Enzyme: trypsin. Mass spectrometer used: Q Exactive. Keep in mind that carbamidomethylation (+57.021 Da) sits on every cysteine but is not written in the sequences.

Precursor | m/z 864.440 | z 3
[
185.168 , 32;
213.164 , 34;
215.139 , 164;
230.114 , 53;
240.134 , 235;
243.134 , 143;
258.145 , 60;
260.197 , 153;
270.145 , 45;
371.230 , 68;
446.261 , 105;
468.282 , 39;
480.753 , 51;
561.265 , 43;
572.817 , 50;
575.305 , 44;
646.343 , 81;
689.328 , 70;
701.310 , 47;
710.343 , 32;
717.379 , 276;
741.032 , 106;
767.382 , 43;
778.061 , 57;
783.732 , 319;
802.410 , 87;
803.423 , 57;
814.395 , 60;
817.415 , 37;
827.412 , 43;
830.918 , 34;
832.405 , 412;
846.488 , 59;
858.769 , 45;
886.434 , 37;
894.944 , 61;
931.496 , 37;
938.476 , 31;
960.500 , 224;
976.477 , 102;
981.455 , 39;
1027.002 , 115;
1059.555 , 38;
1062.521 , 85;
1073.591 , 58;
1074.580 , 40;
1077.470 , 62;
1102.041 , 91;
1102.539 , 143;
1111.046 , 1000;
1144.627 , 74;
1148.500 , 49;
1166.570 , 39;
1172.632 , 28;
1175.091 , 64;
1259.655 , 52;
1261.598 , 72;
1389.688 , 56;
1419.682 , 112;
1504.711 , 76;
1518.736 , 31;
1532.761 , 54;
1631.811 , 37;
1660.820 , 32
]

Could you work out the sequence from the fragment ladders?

The precursor, m/z 864.440 with charge state 3+, has neutral mass 2590.298 Da.

y series, C-terminal end first, starting from the mass of water plus a proton (19.018):
y2 260.197: +241.179 = a gap that could be K + L/I
y? 446.261: +186.064 = a gap that could be W, or A + D, or E + G
y? 575.305: +129.044 = E
y? 646.343: +71.038 = A
y? 717.379: +71.036 = A
y? 832.405: +115.026 = D
y? 960.500: +128.095 = K
y? 1073.591: +113.091 = L/I
y? 1144.627: +71.036 = A
y? 1259.655: +115.028 = D
y? 1419.682: +160.027 = C(+57.02)
y? 1532.761: +113.079 = L/I
y? 1660.820: +128.059 = Q
MH+ - last y ion: 930.49 = an unresolved gap

b ions in order from the N-terminus, measured from a proton (1.007):
b2 243.134: +242.127 = a gap that could be E + L/I, or K + N
b3 371.230: +128.096 = K
b4 468.282: +97.052 = P
b? 803.423: +335.141 = an unresolved gap
b? 931.496: +128.073 = Q
b? 1059.555: +128.059 = Q
b? 1172.632: +113.077 = L/I
b? 1518.736: +346.104 = a gap that could be C(+57.02) + W
b? 1631.811: +113.075 = L/I

The steps fix [242.127 Da]KP[335.141 Da]QQLCDALKDAAE[186.064 Da][241.179 Da], where a mass stands for residues that they leave open. Each L may be isoleucine.

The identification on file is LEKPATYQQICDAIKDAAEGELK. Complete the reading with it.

LE accounts for the 242.127 gap (calc. 242.127).
ATY accounts for the 335.141 gap (calc. 335.148).
GE accounts for the 186.064 gap (calc. 186.064).
LK accounts for the 241.179 gap (calc. 241.179).
Calculated mass 2590.295 Da; observed 2590.298 Da.

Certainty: very strong
Annotation: 215.139 (a2), 240.134 (internal-EK-H2O), 243.134 (b2), 258.145 (internal-EK), 260.197 (y2), 270.145 (internal-PAT), 371.230 (b3), 446.261 (y4), 468.282 (b4), 480.753 (y9 2+), 561.265 (internal-PATYQ), 572.817 (y11 2+), 575.305 (y5), 646.343 (y6), 689.328 (internal-PATYQQ), 710.343 (y13 2+), 717.379 (y7), 741.032 (y20 3+), 783.732 (y21 3+), 803.423 (b7), 814.395 (y8-H2O), 830.918 (y15 2+), 832.405 (y8), 858.769 (precursor-NH3 3+), 886.434 (y16-NH3 2+), 894.944 (y16 2+), 931.496 (b8), 960.500 (y9), 976.477 (y17 2+), 1027.002 (y18 2+), 1059.555 (b9), 1062.521 (y19 2+), 1073.591 (y10), 1074.580 (y10 isotope), 1102.041 (b20 2+), 1102.539 (y20-NH3 2+), 1111.046 (y20 2+), 1144.627 (y11), 1166.570 (b21 2+), 1172.632 (b10), 1175.091 (y21 2+), 1259.655 (y12), 1419.682 (y13), 1518.736 (b13), 1532.761 (y14), 1631.811 (b14), 1660.820 (y15)